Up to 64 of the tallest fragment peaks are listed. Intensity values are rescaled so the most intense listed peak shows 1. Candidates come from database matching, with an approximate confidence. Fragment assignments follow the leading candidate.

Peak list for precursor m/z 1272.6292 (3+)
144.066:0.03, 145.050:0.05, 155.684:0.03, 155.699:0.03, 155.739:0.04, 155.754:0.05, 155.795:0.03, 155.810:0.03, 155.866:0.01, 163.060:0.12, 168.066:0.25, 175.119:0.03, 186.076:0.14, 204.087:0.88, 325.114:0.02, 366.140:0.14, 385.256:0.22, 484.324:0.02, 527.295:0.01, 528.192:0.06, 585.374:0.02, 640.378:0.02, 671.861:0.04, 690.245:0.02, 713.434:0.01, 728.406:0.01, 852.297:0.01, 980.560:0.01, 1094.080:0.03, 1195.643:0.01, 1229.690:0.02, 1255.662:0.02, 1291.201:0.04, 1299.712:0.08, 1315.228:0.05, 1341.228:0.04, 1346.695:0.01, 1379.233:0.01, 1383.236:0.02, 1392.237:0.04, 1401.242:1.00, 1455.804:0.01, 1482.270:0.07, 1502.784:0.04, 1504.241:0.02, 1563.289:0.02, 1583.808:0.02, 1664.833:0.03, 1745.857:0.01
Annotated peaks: 1401.242 [Y1^2+]; 204.087 [ox HexNAc]; 168.066 [ox HexNAc-2H2O]; 385.256 [y3]; 366.140 [ox HexHexNAc]; 186.076 [ox HexNAc-H2O]; 1299.712 [Y0^2+]; 528.192 [ox Hex2HexNAc]; 1502.784 [Y2^2+]; 671.861 [b13^2+]; 144.066 [ox HexNAc fragment]; 1664.833 [Y4^2+]; 175.119 [y1]; 640.378 [b6]; 484.324 [y4]; 1583.808 [Y3^2+]; 585.374 [y5]; 980.560 [b10]; 1455.804 [b14]; 1745.857 [Y5^2+]; 728.406 [b14^2+]; 1195.643 [b12]; 527.295 [b5]; 713.434 [y6]
ID: GDVVRIPSGVTNFITNTNQTVPLR plus an N-glycan near 1216 Da; its composition is open, taking the precursor as the M+1 isotope peak, probability 90%

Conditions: The biological source of the sample is Arabidopsis thaliana. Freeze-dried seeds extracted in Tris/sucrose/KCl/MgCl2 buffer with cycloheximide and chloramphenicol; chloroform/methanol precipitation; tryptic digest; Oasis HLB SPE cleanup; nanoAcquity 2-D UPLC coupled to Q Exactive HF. The sample: strain: Columbia-0; material: germinating seeds; genotype: wild type; extract: total protein, chloroform/methanol precipitation, tryptic digest. Digestion of the proteins employed trypsin. Spectra were recorded on Q Exactive HF using HCD fragmentation.